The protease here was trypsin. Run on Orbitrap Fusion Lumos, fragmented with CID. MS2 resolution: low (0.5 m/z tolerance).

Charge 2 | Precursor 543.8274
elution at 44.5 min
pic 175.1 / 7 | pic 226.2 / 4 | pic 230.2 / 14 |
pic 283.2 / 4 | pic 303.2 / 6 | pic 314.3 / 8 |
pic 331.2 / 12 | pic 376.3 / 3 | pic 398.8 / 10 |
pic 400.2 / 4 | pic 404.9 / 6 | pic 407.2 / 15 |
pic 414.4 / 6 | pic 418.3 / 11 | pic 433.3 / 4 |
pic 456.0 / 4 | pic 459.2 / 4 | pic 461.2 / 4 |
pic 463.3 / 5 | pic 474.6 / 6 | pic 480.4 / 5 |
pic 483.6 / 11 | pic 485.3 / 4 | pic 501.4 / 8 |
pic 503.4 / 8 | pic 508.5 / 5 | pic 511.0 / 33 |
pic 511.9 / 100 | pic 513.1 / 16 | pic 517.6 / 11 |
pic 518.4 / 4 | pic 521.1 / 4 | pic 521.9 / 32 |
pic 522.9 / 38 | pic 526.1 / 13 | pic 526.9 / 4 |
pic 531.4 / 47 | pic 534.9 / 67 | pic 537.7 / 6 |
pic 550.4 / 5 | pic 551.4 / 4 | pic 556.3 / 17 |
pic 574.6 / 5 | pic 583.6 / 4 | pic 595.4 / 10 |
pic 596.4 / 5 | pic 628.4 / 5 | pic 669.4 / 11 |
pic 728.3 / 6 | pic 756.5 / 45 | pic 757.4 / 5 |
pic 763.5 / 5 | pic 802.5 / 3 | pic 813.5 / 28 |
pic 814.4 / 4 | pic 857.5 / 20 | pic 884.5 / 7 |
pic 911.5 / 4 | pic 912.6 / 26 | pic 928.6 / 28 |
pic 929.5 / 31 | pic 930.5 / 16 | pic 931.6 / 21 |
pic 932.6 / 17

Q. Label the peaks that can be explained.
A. 534.9 precursor-H2O^2+; 531.4 b3; 756.5 y7 or b5; 813.5 b6; 912.6 b7; 556.3 y5; 230.2 y4^2+; 331.2 y3 or b1; 418.3 b2; 669.4 y6; 314.3 y3-NH3; 503.4 a3; 175.1 y1; 303.2 a1; 628.4 b4; 814.4 b6 iso1; 400.2 b2-H2O; 459.2 y4

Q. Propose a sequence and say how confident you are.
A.
1. (tmt)-TSLPQGVR (very high, 99%)

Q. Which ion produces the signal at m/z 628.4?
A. It is b4 at m/z 628.4: the first 4 residues (TSLP), charge 1+.

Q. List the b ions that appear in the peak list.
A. b2, b3, b4, b6 and b7.

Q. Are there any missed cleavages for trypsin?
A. There are none.